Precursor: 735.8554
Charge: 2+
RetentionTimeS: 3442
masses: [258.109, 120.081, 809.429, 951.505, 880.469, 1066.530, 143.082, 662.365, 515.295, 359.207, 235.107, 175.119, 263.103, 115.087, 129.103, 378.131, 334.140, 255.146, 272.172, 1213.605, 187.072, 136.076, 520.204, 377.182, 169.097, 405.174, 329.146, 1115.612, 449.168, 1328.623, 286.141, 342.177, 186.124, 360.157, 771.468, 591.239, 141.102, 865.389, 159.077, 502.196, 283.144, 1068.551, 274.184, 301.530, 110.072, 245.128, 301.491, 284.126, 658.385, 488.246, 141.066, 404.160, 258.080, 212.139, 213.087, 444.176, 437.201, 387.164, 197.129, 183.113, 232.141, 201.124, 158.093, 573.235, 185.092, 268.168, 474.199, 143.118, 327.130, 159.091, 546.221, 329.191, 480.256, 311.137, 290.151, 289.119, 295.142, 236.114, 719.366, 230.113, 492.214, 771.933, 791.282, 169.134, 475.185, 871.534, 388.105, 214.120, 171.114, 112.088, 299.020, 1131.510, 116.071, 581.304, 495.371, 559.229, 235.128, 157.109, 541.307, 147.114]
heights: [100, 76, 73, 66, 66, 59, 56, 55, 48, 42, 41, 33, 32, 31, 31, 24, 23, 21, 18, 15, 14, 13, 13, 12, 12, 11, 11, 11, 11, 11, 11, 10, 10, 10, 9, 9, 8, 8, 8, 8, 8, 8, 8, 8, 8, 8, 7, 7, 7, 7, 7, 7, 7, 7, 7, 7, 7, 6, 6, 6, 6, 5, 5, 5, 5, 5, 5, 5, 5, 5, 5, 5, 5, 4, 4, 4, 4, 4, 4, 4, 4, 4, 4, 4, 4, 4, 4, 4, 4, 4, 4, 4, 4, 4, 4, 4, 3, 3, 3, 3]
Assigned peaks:
175.119	y1 +R
272.172	y2 +P
359.207	y3 +S
515.295	y5 +GV
662.365	y6 +F
809.429	y7 +F
880.469	y8 +A
951.505	y9 +A
1066.530	y10 +D
1213.605	y11 +F
1328.623	y12 +D
143.082	b2 +AA
258.109	b3 +D
405.174	b4 +F
520.204	b5 +D
591.239	b6 +A
157.109	y1-H2O
158.093	y1-NH3
255.146	y2-NH3
342.177	y3-NH3
387.164	b4-H2O
502.196	b5-H2O
573.235	b6-H2O
115.087	a2
230.113	a3
377.182	a4
159.077	internal-AD-CO
185.092	internal-SP
187.072	internal-AD
235.107	internal-DF-CO
263.103	internal-DF
290.151	internal-AAF
295.142	internal-FF
334.140	internal-ADF
378.131	internal-DFD
449.168	internal-ADFD
112.088	imm(R-NH3)
120.081	imm(F)
Possible sequences:
- AADFDAAFFGVSPR	99%
Mass error: +1.6 ppm
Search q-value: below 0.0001
Taxon: Streptomyces peucetius
Precursor neutral mass: 1469.696 Da

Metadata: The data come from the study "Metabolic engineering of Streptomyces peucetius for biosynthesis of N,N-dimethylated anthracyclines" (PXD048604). Organism: Streptomyces peucetius subsp. caesius. Enzyme used for proteolysis: trypsin. Instrument: Q Exactive HF, HCD.